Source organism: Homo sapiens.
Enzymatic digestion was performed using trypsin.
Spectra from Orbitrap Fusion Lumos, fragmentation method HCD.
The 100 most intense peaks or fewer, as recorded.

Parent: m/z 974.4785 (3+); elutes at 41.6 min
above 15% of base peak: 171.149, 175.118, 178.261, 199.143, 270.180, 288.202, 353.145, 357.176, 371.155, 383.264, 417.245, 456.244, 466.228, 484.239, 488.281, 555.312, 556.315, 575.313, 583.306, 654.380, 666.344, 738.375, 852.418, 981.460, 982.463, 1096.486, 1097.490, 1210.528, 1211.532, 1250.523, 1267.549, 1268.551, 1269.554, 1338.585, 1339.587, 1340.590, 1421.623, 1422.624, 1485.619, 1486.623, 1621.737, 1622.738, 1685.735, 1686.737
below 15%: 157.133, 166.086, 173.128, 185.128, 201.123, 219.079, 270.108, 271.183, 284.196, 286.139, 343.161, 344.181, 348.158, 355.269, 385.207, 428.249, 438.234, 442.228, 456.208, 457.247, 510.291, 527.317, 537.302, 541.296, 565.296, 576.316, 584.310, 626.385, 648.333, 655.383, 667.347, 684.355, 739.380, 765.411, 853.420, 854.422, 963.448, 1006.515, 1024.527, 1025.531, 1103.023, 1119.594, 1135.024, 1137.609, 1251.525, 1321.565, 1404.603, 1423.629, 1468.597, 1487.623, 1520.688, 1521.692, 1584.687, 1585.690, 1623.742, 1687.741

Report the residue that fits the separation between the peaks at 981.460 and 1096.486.
Peak-to-peak difference 115.026; matches aspartate (D), residue mass 115.027.

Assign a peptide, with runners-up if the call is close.
VVALGDVPDGTLVTVM(ox)AGNDENYSAELR
Probability: 99%

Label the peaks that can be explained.
1267.549 [y11], 270.180 [b3], 1338.585 [y12], 1268.551 [y11 13C], 555.312 [b6], 199.143 [b2], 1339.587 [y12 13C], 575.313 [y5], 171.149 [a2], 288.202 [y2], 981.460 [y8], 1421.623 [y13-CH4SO], 1485.619 [y13], 583.306 [internal-PDGTLV], 1422.624 [y13-CH4SO 13C], 654.380 [b7], 1210.528 [y10], 1486.623 [y13 13C], 852.418 [y7], 1096.486 [y9], 357.176 [internal-ALGD], 738.375 [y6], 484.239 [internal-PDGTL], 1621.737 [y15-CH4SO], 1685.735 [y15], 1686.737 [y15 13C], 982.463 [y8 13C], 175.118 [y1], 488.281 [y4], 1622.738 [y15-CH4SO 13C], 1269.554 [y11 13C2], 1097.490 [y9 13C], 417.245 [y3], 1340.590 [y12 13C2], 556.315 [b6 13C], 1211.532 [y10 13C], 1250.523 [y11-NH3], 383.264 [b4], 371.155 [internal-PDGT], 1137.609 [b12], 853.420 [y7 13C], 537.302 [b6-H2O], 1024.527 [b11], 1520.688 [y14-CH4SO], 1487.623 [y13 13C2], 626.385 [a7], 1584.687 [y14], 1006.515 [b11-H2O], 286.139 [internal-LGD], 1321.565 [y12-NH3], 355.269 [a4], 576.316 [y5 13C], 1521.692 [y14-CH4SO 13C], 963.448 [y8-H2O], 584.310 [internal-PDGTLV 13C], 348.158 [internal-TVM(ox)], 270.108 [internal-PDG], 655.383 [b7 13C], 185.128 [internal-AL], 271.183 [b3 13C], 1423.629 [y13-CH4SO 13C2], 219.079 [internal-M(ox)A], 1687.741 [y15 13C2], 739.380 [y6 13C], 173.128 [internal-VT-CO], 1585.690 [y14 13C], 1119.594 [b12-H2O], 1025.531 [b11 13C], 1251.525 [y11-NH3 13C], 527.317 [a6], 201.123 [internal-VT], 854.422 [y7 13C2], 284.196 [internal-VAL], 157.133 [internal-AL-CO], 1468.597 [y13-NH3], 1623.742 [y15-CH4SO 13C2], 385.207 [internal-LGDV]

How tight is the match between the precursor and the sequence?
Theoretical m/z 974.4781; mass error +0.4 ppm.

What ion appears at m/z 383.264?
What appears at m/z 383.264 is b4, namely the first 4 residues (VVAL), charge 1+.

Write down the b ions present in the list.
b2, b3, b4, b6, b7, b11 and b12.